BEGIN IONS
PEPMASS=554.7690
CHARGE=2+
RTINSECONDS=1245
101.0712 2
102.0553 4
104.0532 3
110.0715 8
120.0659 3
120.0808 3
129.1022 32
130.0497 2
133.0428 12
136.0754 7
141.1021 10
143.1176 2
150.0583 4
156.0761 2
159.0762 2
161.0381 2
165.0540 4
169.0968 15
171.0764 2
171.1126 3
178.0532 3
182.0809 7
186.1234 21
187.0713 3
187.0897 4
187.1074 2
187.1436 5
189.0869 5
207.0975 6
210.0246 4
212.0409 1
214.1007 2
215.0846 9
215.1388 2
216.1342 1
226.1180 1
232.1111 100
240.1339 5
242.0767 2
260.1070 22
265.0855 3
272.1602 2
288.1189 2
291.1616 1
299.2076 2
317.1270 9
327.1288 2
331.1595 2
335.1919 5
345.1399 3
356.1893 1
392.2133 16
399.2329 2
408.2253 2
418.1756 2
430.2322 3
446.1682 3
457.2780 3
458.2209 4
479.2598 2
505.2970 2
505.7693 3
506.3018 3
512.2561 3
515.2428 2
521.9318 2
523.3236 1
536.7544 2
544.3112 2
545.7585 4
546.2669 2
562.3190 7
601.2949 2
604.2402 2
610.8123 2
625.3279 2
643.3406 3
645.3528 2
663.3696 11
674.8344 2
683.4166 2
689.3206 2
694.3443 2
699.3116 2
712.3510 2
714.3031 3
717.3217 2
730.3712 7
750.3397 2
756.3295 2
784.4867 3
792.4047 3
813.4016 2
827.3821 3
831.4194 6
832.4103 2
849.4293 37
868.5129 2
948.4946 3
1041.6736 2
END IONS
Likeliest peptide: C(cam)VGETGLGKST, 50% / C(cam)VGETGIGKST, 50%
Precursor neutral mass: 1107.523 Da
Interpreted peaks, taking the likeliest candidate:
| m/z | ion |
|---|---|
| 232.1111 | a2 |
| 849.4293 | y9 |
| 260.1070 | b2 |
| 186.1234 | internal GK |
| 392.2133 | y4 |
| 133.0428 | a1 |
| 663.3696 | y7 |
| 317.1270 | b3 |
| 562.3190 | y6 |
| 831.4194 | y9-H2O |
| 207.0975 | y2 |
| 189.0869 | y2-H2O |
| 335.1919 | y3 |
| 102.0553 | y1-H2O |
| 545.7585 | prec-H2O(2+) |
| 345.1399 | internal GETG |
| 446.1682 | b4 |
| 187.0713 | internal GE |
| 948.4946 | y10 |
| 120.0659 | y1 |
| 171.1126 | internal GL |
| 792.4047 | y8 |
| 505.2970 | y5 |
| 544.3112 | y6-H2O |
| 699.3116 | b7-H2O |
| 288.1189 | internal GET |
| 832.4103 | y9-NH3 |
| 604.2402 | b6 |
| 299.2076 | internal LGK |
| 143.1176 | internal GL-CO |
| 272.1602 | internal TGL |
| 418.1756 | a4 |
| 159.0762 | internal TG |
| 717.3217 | b7 |
| 645.3528 | y7-H2O |
| 756.3295 | b8-H2O |
| 216.1342 | internal KS |

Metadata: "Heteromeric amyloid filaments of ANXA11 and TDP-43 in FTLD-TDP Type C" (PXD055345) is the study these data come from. Organism of origin: Homo sapiens. Digestion was done with chymotrypsin. Fragmentation was carried out by HCD, with Q Exactive Plus as the instrument.